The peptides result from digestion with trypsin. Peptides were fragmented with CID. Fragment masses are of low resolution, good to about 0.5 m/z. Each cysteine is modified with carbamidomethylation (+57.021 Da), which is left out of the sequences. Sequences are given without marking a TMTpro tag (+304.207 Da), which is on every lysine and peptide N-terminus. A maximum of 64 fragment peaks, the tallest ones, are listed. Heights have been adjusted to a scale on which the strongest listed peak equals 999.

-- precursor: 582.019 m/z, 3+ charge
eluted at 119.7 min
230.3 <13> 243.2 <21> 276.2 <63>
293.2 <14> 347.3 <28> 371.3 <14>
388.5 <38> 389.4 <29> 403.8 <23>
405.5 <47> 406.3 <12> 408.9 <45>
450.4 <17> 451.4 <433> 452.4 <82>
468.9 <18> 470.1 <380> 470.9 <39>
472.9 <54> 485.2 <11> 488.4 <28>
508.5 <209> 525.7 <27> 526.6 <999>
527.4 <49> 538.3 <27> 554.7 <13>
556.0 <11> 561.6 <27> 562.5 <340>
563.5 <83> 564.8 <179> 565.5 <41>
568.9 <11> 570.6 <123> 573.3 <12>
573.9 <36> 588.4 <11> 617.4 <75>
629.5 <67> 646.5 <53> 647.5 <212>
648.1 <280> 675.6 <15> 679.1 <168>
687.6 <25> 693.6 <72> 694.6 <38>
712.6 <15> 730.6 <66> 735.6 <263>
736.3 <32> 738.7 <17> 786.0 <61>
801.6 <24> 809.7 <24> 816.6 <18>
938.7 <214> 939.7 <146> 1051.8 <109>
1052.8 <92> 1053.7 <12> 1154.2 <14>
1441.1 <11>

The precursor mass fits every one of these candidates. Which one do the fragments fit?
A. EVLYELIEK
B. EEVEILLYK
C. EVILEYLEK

EVLYELIEK, labeled A.

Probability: 0.99
Fragment annotation: 347.3 y3 2+, 403.8 y4 2+, 405.5 b4 2+, 451.4 y1, 452.4 y1 13C, 470.1 b5 2+, 526.6 b6 2+, 562.5 y2-H2O, 573.9 b7-H2O 2+, 646.5 b3, 693.6 y3, 694.6 y3 13C, 809.7 b4, 938.7 b5, 939.7 b5 13C, 1051.8 b6, 1052.8 b6 13C